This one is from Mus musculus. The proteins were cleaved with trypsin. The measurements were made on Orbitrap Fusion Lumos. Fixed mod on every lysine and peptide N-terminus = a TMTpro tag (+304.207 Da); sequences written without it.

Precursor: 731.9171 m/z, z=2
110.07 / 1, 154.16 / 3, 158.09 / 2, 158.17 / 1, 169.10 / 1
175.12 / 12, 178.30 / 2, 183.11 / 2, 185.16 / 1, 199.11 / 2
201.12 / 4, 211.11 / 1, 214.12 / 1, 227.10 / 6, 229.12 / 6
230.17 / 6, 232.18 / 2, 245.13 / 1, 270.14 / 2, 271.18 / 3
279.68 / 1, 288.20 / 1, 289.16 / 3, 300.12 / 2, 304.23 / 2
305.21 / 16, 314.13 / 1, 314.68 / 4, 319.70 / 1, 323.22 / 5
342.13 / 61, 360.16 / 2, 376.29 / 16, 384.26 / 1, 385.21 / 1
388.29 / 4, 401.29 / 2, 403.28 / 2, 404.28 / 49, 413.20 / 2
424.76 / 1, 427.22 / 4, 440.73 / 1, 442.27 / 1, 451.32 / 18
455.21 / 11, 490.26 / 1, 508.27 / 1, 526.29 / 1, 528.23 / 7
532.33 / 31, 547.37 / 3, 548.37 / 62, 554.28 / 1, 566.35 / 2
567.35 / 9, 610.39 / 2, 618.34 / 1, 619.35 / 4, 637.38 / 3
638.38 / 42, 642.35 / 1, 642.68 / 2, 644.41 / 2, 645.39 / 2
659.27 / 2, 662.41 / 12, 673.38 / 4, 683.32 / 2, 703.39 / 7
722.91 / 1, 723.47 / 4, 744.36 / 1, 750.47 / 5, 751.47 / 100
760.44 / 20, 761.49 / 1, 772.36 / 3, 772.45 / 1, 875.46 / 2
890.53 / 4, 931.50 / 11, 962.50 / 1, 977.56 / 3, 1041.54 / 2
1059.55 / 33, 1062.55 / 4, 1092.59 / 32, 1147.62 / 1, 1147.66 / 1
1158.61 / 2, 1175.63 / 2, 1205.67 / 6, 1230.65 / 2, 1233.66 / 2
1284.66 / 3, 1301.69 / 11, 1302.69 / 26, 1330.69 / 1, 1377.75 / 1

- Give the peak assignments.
  158.09 → y1-NH3
175.12 → y1
271.18 → y2-NH3
288.20 → y2
300.12 → internal PSD
305.21 → whole tag
360.16 → internal LDM
376.29 → a1
384.26 → y3-NH3
401.29 → y3
404.28 → b1
413.20 → internal PSDL
528.23 → internal PSDLD
532.33 → y4
659.27 → internal PSDLDM
703.39 → b4
722.91 → precursor-H2O^2+
760.44 → y6
875.46 → y7
931.50 → b6
962.50 → y8
1041.54 → y9-H2O
1059.55 → y9
1062.55 → b7
1175.63 → b8

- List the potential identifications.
  VPSDLDMLLR
Confidence: 99%
Alternative assignments: none

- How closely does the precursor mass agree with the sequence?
  Taking 731.9166 as the calculated m/z, the error equals +0.7 ppm.

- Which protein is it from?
  Phospholipid transfer protein (Pltp, P55065), residues 295 to 304.

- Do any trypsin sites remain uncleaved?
  No.

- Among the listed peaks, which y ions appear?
  y1, y2, y3, y4, y6, y7, y8 and y9.